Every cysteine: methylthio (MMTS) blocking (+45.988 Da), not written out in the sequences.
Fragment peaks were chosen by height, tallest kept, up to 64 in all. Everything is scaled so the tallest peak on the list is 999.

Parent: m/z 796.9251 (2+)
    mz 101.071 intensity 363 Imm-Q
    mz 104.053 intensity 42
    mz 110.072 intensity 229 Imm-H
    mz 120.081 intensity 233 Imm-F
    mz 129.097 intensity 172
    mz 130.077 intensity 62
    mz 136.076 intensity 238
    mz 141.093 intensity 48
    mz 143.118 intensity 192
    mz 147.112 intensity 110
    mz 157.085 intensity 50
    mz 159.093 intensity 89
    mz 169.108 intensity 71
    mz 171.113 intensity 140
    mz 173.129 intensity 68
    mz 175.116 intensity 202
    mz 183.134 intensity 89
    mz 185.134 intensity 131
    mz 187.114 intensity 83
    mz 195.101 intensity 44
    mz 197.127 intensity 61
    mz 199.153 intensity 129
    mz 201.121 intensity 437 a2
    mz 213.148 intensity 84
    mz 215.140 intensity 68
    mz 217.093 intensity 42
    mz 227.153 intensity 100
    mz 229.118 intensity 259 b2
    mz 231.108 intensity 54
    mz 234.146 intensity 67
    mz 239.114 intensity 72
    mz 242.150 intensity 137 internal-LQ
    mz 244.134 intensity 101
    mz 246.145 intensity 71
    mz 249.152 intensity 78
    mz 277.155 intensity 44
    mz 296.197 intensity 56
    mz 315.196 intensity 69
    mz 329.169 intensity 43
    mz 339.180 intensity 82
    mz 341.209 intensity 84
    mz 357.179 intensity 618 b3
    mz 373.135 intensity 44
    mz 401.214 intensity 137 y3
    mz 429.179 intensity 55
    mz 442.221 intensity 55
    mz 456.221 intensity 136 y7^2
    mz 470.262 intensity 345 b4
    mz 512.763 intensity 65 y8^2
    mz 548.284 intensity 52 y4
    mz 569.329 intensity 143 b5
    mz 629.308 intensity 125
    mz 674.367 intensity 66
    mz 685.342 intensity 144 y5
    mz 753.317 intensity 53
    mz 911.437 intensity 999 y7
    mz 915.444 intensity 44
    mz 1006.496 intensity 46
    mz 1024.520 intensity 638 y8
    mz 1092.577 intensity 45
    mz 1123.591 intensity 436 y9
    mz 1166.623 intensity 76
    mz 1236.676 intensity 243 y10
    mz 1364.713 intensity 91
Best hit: DLQLVLPEHFPER
ID confidence: near certain, 99%
Formula: C73H113N19O21 | Precursor mass error: -0.1 ppm | Bonds covered: 8 of 12 | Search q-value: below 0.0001 | Source protein: Potassium channel tetramerization domain containing 12 (A0A8V0X0Z1) | Residues: 82-94 | Organism: Gallus gallus | Measured neutral mass: 1591.836 Da

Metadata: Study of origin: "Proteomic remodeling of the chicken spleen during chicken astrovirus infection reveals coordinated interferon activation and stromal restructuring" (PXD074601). The biological material was derived from Gallus gallus. Conditions of this sample: strain: specific-pathogen-free White Leghorn; material: spleen; time: 4 days post-infection. The digesting enzyme was trypsin. Data acquired on Q Exactive.